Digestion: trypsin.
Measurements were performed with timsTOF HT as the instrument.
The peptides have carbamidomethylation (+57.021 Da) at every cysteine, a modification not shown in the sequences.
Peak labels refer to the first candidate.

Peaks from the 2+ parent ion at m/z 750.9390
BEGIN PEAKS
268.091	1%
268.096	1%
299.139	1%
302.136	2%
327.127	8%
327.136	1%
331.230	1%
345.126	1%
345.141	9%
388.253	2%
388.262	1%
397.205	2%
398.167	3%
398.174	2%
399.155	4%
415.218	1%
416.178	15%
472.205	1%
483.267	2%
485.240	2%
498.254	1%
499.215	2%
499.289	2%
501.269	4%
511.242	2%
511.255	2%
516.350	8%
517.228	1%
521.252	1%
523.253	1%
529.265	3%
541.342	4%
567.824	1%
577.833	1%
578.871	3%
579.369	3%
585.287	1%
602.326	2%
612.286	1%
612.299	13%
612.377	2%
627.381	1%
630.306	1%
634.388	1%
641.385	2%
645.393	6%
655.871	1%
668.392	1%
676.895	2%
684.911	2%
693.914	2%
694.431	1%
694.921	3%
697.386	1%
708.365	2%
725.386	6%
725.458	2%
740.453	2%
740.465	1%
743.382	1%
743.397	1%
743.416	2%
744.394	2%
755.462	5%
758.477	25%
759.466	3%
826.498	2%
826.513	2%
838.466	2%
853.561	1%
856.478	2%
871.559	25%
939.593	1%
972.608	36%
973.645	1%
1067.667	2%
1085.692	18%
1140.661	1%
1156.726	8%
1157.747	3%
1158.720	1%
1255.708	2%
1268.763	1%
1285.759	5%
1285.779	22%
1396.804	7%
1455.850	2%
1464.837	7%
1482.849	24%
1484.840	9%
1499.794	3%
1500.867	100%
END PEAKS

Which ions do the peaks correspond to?
331.230	y3
388.253	y4
516.350	y5
645.393	y6
758.477	y7
871.559	y8
972.608	y9
1085.692	y10
1156.726	y11
578.871	y11^2
1285.779	y12
693.914	y13^2
345.141	b3
416.178	b4
529.265	b5
630.306	b6
743.397	b7
856.478	b8
627.381	y6-H2O
740.465	y7-H2O
634.388	y12-H2O^2
684.911	y13-H2O^2
327.127	b3-H2O
398.167	b4-H2O
399.155	b4-NH3
511.255	b5-H2O
612.299	b6-H2O
725.386	b7-H2O
838.466	b8-H2O
501.269	a5
1500.867	prec
302.136	internal TEA
415.218	internal TEAL
579.369	y11^2 13C

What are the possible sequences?
NTEALTIIEKGLAK (99%)

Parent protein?
Uncharacterized protein (D1632_11715, A0A3M7L8K2), residues 160 to 173 (other genes whose proteins hold it: 1).